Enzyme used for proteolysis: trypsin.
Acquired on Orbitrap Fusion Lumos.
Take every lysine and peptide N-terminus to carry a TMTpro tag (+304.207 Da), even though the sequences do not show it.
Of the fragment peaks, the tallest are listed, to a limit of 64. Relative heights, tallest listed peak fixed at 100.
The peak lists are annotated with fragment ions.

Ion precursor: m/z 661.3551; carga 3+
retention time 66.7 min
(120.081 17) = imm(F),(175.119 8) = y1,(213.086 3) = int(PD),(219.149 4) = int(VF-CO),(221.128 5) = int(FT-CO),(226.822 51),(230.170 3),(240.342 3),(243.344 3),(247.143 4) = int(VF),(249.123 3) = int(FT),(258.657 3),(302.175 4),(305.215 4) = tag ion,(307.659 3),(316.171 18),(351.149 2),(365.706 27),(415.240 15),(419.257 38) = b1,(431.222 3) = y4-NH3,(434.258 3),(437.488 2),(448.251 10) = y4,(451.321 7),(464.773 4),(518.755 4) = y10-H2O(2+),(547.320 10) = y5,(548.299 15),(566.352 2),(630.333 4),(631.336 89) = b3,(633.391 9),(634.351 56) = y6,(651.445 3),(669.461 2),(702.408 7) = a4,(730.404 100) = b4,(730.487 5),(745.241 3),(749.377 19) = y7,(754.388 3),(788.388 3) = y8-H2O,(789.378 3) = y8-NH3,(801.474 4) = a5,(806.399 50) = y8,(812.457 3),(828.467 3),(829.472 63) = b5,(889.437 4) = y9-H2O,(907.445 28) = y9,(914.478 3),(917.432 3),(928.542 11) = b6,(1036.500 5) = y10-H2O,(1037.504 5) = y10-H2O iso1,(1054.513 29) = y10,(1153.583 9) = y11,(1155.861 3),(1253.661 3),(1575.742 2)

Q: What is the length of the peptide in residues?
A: Number of residues: 16.

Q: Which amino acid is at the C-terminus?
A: Arginine (R).

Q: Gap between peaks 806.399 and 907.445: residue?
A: Measured gap 101.046 versus residue mass 101.048: a match to threonine (T).

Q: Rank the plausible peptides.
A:
  NPDVVVFTGN[Deamidated]SVSSVR | very high, 99%

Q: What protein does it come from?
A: PhoD-like phosphatase metallophosphatase domain-containing protein (Bd2384, Q6MKK4), residues 86 to 101.